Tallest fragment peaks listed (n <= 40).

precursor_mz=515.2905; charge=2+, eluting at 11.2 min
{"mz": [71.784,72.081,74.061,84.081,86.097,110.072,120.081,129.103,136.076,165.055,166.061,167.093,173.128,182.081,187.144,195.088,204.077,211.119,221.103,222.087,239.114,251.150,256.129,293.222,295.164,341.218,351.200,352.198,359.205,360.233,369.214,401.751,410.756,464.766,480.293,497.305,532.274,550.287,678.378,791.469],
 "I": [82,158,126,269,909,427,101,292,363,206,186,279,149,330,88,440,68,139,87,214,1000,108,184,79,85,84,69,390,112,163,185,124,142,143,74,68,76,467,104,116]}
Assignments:
182.08  y1+ +Y
295.16  y2+ +L
550.29  y5+ +PGT
678.38  y6+ +K
791.47  y7+ +L
464.77  y8++ +H
239.11  b2+ +TH
352.20  b3+ +L
480.29  b4+ +K
532.27  y5-H2O+
221.10  b2-H2O+
359.21  b7-H2O++
74.06  a1+
211.12  a2+
251.15  internal HL
256.13  internal PGT
369.21  internal PGTL
84.08  K-NH3 immonium
86.10  L/I immonium
110.07  H immonium
136.08  Y immonium
Possible peptides:
1) THLKPGTLY (secure)
Modifications: none
Calculated mass: 1028.5655 Da
Intensity explained: 66%
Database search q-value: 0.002
Source protein: Fibronectin type III domain-containing protein 3B (FNDC3B, Q53EP0)
Position in protein: 635-643
Organism: Homo sapiens
Precursor neutral mass: 1028.566 Da
Residues whose order the peaks leave open: P5-T7

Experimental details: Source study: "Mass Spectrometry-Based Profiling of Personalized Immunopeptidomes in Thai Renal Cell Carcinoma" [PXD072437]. The analysed material came from Homo sapiens. Immunopeptidomes of renal cell carcinoma tumours from 13 patients were profiled to find tumour-specific HLA class I ligands and neoantigens. Patient exome sequencing gave personalised protein databases. Peptides were identified by database search and de novo sequencing, and each tumour's peptides were fractionated and run as a fraction series. Tissue pulverised and lysed; HLA class I complexes immunopurified with W6/32 antibody on Protein G; peptides eluted in 10% acetic acid; offline RP-HPLC into 11 pooled fractions; nano LC-MS/MS on Q Exactive, label-free. Conditions of this sample: material: kidney tumour tissue; clinical group: renal cell carcinoma; extract: HLA class I immunopeptides (W6/32 immunoprecipitation); fraction: 1. Proteolytic digestion was not part of the sample preparation. Mass spectrometer: Q Exactive HF.